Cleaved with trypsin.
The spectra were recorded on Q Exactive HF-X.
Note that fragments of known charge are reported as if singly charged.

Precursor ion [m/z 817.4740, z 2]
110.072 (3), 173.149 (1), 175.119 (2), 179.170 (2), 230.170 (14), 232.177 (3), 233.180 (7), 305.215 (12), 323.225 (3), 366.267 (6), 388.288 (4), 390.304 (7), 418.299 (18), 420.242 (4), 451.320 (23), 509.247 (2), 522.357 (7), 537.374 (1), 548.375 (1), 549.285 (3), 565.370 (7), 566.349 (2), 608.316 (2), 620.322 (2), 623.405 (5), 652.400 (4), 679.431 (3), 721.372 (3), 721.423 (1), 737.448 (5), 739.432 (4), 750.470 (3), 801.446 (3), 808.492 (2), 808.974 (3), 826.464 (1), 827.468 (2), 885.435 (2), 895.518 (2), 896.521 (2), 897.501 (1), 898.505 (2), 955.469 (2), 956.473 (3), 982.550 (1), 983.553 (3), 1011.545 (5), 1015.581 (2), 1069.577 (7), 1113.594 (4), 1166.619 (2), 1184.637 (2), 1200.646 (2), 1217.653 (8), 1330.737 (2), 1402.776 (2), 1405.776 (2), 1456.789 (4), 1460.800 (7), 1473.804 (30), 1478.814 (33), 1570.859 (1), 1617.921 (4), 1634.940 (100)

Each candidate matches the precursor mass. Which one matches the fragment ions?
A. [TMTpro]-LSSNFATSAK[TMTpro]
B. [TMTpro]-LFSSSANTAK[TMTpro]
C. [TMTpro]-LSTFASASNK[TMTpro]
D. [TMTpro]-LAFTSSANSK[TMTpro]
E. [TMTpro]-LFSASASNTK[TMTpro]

[TMTpro]-LFSSSANTAK[TMTpro], listed as B. Matched b and y ions: 3 for A, 15 for B, 6 for C, 6 for D and 6 for E.

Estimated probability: 0.99
Fragment annotation:
451.320 y1
418.299 b1
305.215 intact tag
565.370 b2
1069.577 y8
522.357 y2
390.304 a1
1011.545 b7
623.405 y3
737.448 y4
652.400 b3
739.432 b4
983.553 a7
896.521 y6 13C
895.518 y6
808.492 y5
826.464 b5
982.550 y7
537.374 a2
897.501 b6
721.423 b4-H2O